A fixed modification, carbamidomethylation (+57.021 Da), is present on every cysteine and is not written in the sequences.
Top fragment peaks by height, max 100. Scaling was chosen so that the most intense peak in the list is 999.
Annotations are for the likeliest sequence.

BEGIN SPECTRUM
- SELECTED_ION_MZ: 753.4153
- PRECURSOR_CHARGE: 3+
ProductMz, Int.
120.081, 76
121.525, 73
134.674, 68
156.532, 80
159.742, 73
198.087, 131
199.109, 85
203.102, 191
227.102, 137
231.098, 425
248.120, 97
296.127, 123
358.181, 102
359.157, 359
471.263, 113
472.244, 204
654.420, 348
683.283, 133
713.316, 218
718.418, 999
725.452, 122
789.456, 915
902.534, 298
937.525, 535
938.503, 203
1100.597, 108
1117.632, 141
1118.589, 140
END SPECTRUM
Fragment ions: 718.42 is y6 | 789.46 is y7 | 902.53 is y8 | 1117.63 is y10 | 231.10 is b2 | 359.16 is b3 | 472.24 is b4 | 654.42 is y6-CH4SO | 725.45 is y7-CH4SO | 1100.60 is y10-NH3 | 203.10 is a2 | 358.18 is int(PIM(ox)) | 471.26 is int(PIM(ox)L)
Suggested sequence: TEQLLENLTVNTIAPIM(ox)LTK - 90%
Chemical formula: C99H172N24O33S | Monoisotopic mass: 2257.2239 Da | Matched intensity: 67% | Cleavages seen: 7 of 19 | Species: Trichoplusia ni | Neutral mass: 2257.224 Da | Stretches of unproven order: T1-E2, L5-V10, N11-T12, P15-K20

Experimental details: The study's record names Spodoptera frugiperda and Trichoplusia ni. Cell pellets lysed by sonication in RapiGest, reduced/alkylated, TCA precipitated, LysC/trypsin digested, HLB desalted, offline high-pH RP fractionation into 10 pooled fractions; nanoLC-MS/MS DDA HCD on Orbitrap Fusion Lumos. The protein sample was treated with trypsin for digestion. Where isotope peaks gave a fragment's charge, it was converted to its singly charged m/z.